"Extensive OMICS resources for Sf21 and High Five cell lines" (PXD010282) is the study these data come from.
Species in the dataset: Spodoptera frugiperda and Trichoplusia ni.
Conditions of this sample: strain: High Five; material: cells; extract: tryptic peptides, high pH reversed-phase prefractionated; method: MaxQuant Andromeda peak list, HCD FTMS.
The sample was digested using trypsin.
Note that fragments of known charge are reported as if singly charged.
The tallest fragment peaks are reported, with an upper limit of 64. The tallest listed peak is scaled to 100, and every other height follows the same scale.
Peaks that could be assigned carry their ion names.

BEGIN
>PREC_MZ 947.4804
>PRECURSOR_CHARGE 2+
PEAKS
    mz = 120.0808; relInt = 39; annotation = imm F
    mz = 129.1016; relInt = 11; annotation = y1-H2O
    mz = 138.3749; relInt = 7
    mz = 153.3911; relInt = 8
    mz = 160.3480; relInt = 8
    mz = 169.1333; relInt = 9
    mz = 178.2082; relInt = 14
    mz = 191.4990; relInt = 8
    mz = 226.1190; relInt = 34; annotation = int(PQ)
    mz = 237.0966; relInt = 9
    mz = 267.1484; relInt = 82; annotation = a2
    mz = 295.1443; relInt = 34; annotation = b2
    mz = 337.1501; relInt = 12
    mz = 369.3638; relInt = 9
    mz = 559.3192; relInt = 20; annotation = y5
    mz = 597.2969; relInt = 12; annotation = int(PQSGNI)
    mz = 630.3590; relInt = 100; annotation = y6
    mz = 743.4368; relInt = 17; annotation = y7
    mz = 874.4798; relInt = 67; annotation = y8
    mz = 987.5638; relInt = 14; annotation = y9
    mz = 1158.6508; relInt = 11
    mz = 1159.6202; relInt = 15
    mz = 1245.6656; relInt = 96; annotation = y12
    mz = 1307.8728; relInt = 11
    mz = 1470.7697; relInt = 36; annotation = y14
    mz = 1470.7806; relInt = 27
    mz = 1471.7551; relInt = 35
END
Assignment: FFEPQSGNIMIAGQNIK, probability 99%
Modified residues: none
Precursor mass error: +0.4 ppm
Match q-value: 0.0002
Protein's organism: Trichoplusia ni
Neutral mass: 1892.946 Da
Order not fixed by the main ion series: P4-Q5, S6-N8, G13-K17